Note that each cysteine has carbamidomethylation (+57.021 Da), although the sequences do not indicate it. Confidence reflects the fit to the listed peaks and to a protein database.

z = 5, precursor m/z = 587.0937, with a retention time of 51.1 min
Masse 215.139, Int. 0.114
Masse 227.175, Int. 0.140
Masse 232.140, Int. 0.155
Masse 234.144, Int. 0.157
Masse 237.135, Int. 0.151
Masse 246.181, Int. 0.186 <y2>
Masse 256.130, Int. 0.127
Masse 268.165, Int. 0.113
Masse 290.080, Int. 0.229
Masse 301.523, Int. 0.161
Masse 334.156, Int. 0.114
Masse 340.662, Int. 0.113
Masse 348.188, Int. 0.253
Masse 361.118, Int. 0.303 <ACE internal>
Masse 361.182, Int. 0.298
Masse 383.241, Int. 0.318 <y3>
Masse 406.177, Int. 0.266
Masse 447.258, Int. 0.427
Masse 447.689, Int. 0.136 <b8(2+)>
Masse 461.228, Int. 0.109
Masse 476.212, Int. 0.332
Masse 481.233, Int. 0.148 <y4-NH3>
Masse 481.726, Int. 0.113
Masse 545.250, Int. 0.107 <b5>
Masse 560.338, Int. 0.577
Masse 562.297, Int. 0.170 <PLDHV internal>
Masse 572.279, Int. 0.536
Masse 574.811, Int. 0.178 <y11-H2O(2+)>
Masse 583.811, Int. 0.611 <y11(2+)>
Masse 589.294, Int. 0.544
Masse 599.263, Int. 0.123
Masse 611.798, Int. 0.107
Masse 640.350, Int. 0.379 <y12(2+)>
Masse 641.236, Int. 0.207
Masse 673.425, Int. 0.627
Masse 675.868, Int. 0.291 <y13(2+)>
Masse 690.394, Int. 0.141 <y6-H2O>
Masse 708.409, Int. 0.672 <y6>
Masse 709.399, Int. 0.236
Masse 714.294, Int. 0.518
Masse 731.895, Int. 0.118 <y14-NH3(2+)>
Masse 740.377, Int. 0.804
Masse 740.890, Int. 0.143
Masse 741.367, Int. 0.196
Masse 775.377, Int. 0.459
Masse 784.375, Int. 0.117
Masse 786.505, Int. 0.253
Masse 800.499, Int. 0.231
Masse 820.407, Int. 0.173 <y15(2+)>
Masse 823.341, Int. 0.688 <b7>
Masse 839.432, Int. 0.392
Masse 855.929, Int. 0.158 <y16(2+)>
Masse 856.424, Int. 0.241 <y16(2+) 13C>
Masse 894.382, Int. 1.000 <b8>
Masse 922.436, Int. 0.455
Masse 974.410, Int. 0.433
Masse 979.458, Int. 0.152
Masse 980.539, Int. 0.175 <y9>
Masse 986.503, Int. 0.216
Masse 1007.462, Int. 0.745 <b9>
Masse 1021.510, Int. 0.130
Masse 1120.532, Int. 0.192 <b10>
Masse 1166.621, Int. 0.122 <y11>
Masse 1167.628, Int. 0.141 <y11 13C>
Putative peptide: AMREGYDAIITACEALGEGSKPLDHVK (prob. 99%)
Mods: only the fixed ones | Theoretical neutral mass: 2930.4266 Da | Precursor error: +1.9 ppm | Explained intensity: 41% | Bonds covered: 14 of 26 | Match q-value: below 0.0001 | Residues the ladder does not order: A1-G5, Y6-D7, C13-E14, G17-E18, G19-K21, P22-D24, V26-K27
Probably mixed in: ARATGDPAVFWLDEGR, charge 3, m/z 587.63; its peaks: y2 232.140, y3 361.182, y4 476.212, b6 572.279, y5 589.294, y6 775.377, b9 839.432, y7 922.436, b10 986.503, y8 1021.510

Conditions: Source organism: Streptomyces peucetius subsp. caesius. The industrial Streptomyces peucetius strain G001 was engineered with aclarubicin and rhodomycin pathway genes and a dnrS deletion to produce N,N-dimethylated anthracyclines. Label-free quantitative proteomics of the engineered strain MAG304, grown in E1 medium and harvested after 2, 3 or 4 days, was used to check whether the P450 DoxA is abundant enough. Enzyme used for proteolysis: trypsin. MS2 spectra: HCD, acquired on Q Exactive HF.